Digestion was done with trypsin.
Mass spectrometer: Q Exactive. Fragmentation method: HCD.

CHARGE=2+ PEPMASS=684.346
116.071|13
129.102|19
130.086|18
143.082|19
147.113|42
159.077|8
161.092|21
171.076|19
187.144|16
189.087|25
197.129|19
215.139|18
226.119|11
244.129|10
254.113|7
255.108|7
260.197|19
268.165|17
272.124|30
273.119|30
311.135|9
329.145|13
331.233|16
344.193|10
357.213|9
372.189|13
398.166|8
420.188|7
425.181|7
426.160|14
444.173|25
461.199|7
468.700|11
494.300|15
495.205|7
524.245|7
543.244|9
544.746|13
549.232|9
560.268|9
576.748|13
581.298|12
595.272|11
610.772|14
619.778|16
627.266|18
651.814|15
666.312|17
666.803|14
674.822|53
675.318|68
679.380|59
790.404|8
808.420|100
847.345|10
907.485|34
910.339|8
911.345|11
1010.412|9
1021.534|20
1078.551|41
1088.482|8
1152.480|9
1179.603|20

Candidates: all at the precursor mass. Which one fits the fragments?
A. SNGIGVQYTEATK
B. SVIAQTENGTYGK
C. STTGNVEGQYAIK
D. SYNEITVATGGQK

Candidate C, STTGNVEGQYAIK. Tally of matched b and y ions: 2 for A, 1 for B, 13 for C and 1 for D.

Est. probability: 0.99
Fragment assignments: {"129.102": "y1-H2O", "130.086": "y1-NH3", "147.113": "y1", "159.077": "int. TG", "161.092": "a2", "171.076": "b2-H2O", "189.087": "b2", "255.108": "int. TGN-H2O", "260.197": "y2", "272.124": "b3-H2O", "273.119": "int. TGN", "329.145": "b4-H2O", "331.233": "y3", "372.189": "int. TGNV", "420.188": "int. GQYA", "444.173": "b5-NH3", "461.199": "b5", "494.300": "y4", "543.244": "b6-NH3", "560.268": "b6", "581.298": "y11-H2O++", "679.380": "y6", "790.404": "y7-H2O", "808.420": "y7", "907.485": "y8", "1021.534": "y9", "1078.551": "y10", "1179.603": "y11"}